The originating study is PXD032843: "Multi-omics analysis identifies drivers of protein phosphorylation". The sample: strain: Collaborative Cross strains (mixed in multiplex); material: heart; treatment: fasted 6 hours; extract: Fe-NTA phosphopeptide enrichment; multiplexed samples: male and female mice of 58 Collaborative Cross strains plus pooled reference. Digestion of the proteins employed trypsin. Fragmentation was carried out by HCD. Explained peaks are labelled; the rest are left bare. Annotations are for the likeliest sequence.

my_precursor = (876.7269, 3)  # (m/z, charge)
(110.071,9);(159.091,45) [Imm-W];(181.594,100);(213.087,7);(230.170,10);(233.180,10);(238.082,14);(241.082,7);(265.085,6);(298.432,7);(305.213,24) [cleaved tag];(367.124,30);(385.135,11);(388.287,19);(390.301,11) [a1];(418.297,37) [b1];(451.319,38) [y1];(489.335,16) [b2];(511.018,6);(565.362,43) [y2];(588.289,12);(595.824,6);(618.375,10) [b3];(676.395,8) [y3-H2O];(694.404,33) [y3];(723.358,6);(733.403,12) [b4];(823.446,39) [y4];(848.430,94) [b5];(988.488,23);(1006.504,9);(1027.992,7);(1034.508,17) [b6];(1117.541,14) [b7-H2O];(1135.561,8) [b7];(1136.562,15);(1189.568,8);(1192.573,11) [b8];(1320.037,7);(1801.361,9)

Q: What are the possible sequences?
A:
#1 (tmtpro)-LAEDDWTGMES(ph)GEEENK(tmtpro) - 0.99

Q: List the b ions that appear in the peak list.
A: b1, b2, b3, b4, b5, b6, b7 and b8.

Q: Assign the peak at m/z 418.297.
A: The signal at m/z 418.297 corresponds to b1, namely the first residue (L), charge 1+.